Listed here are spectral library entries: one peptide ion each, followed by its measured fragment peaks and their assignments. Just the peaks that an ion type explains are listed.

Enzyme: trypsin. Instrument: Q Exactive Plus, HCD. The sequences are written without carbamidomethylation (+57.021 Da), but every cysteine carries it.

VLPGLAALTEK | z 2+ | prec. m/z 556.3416
(102.055, 17%) [imm(E)] (129.102, 27%) [y1-18] (130.086, 14%) [y1-17] (147.113, 32%) [y1] (185.165, 100%) [a2] (213.160, 31%) [b2] (268.166, 40%) [internal LPG] (339.204, 18%) [internal PGLA]
(377.201, 18%) [y3] (490.285, 15%) [y4] (561.322, 16%) [y5] (632.362, 36%) [y6] (745.453, 15%) [y7] (802.464, 26%) [y8] (899.524, 38%) [y9]
Estimated confidence: secure

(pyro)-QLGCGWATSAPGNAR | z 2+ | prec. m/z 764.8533
(133.043, 14%) [imm(C(cam))] (159.092, 16%) [imm(W)] (175.120, 15%) [y1] (190.064, 5%) [internal GC-28] (197.128, 6%) [a2] (218.059, 11%) [internal GC] (225.123, 15%) [b2] (244.108, 9%) [internal GW]
(246.157, 8%) [y2] (254.149, 7%) [a3] (269.124, 6%) [internal PGN] (275.082, 3%) [internal GCG] (282.146, 9%) [b3] (340.161, 9%) [internal APGN] (343.172, 4%) [y3-17] (404.140, 4%) [internal CGW]
(414.179, 9%) [a4] (417.218, 4%) [y4] (442.174, 15%) [b4] (461.161, 5%) [internal GCGW] (497.245, 14%) [y5-17] (499.196, 24%) [b5] (514.274, 100%) [y5] (585.310, 26%) [y6]
(657.282, 16%) [a6] (672.341, 34%) [y7] (685.275, 28%) [b6] (756.313, 15%) [b7] (773.391, 55%) [y8] (826.414, 11%) [y9-18] (827.398, 8%) [y9-17] (844.430, 64%) [y9]
(1030.511, 8%) [y10] (1087.521, 13%) [y11]
Estimated confidence: secure

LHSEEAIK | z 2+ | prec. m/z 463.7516
(102.056, 6%) [imm(E)] (110.072, 68%) [imm(H)] (129.103, 100%) [y1-18] (130.087, 60%) [y1-17] (147.113, 68%) [y1] (197.104, 4%) [internal HS-28] (217.082, 11%) [internal SE] (223.156, 19%) [a2]
(225.098, 6%) [internal HS] (251.151, 49%) [b2] (260.197, 14%) [y2] (331.234, 7%) [y3] (346.123, 6%) [internal SEE] (407.212, 9%) [y7^2] (417.161, 19%) [internal SEEA] (460.279, 4%) [y4]
(483.184, 4%) [internal HSEE] (639.308, 4%) [a6] (649.294, 9%) [b6-18] (667.306, 7%) [b6] (676.353, 24%) [y6]
Estimated confidence: secure

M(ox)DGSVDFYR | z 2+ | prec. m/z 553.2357
(104.053, 22%) [imm(M)] (120.081, 99%) [imm(F)] (136.076, 100%) [imm(Y)] (158.092, 19%) [y1-17] (175.119, 96%) [y1] (199.071, 27%) [b2-64] (263.071, 27%) [b2] (321.155, 16%) [y2-17]
(338.183, 24%) [y2] (485.254, 48%) [y3] (600.277, 46%) [y4] (699.342, 17%) [y5] (843.393, 28%) [y7] (844.410, 23%) [y7 iso1]
Estimated confidence: secure

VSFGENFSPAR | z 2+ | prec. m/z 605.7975
(102.056, 7%) [imm(E)] (120.081, 100%) [imm(F)] (158.092, 9%) [y1-17] (159.113, 18%) [a2] (169.097, 27%) [b2-18] (175.119, 25%) [y1] (187.109, 7%) [b2] (316.165, 17%) [b3-18]
(343.207, 9%) [y3] (430.237, 11%) [y4] (577.313, 9%) [y5] (691.350, 17%) [y6] (877.410, 19%) [y8] (1024.497, 10%) [y9] (1111.517, 7%) [y10]
Estimated confidence: secure